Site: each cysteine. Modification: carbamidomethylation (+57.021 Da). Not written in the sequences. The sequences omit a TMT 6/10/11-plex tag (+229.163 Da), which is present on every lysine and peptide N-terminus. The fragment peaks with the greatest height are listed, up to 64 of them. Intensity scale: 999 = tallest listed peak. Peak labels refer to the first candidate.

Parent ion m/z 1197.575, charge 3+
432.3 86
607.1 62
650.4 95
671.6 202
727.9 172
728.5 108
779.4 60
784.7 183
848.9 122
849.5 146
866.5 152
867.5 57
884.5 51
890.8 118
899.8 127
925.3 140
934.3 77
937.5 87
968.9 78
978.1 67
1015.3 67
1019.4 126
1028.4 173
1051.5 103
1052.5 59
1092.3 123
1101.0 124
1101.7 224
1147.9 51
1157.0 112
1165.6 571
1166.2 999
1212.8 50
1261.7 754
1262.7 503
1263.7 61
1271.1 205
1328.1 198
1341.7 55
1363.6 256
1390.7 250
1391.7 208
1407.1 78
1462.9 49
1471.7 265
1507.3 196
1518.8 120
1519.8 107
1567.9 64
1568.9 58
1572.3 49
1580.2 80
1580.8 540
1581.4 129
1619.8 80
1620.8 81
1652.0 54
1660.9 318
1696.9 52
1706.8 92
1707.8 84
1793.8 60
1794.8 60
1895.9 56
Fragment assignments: y3 (432.3), b9(2+) (607.1), y5 (650.4), b10(2+) (671.6), b11(2+) (727.9), y6 (779.4), b12(2+) (784.7), b13(2+) (848.9), y7 (866.5), y7 isotope (867.5), b6 (884.5), b14(2+) (899.8), y8 (937.5), b17-H2O(2+) (1028.4), y9 (1051.5), y9 isotope (1052.5), b18-H2O(2+) or y29(3+) (1092.3), b18(2+) (1101.0), b19-H2O(2+) or b19-NH3(2+) (1157.0), b19(2+) (1165.6), b9 (1212.8), y11 (1261.7), y11 isotope (1262.7), b21(2+) (1271.1), b22(2+) (1328.1), b10 (1341.7), b23(2+) (1363.6), y12 (1390.7), y12 isotope (1391.7), b24(2+) (1407.1), y13 (1518.8), y13 isotope (1519.8), b12 (1567.9), b12 isotope (1568.9), b27(2+) (1580.2), y14 (1619.8), y14 isotope (1620.8), b13 (1696.9), y15 (1706.8), y15 isotope (1707.8), y16 (1793.8), y16 isotope (1794.8)
ID: SEETHASQIELLETSSTQEPLNASEAFCPR, 99%
Modifications: only the fixed ones | Monoisotopic mass: 3589.7045 Da | Cleavages seen: 18 of 29 | Species: Homo sapiens | Precursor neutral mass: 3589.703 Da | Residues the ladder does not order: S1-A6, S7-I9, P20-L21, A26-F27, C28-R30

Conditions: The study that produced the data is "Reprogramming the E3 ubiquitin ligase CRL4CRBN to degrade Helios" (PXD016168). The sample was taken from Homo sapiens. Sample details: run type: fraction series; strain: Jurkat; material: cells; health: T-cell acute lymphoblastic leukemia cell line; time: 4 hours; tmt channels: vehicle (DMSO) x3, ALV1 1 µM, ALV2 1 µM; fraction: 22. The enzyme used for digestion was trypsin. MS/MS on Orbitrap Fusion Lumos, fragmentation by CID. Expect fragment mass errors of up to 0.5 m/z.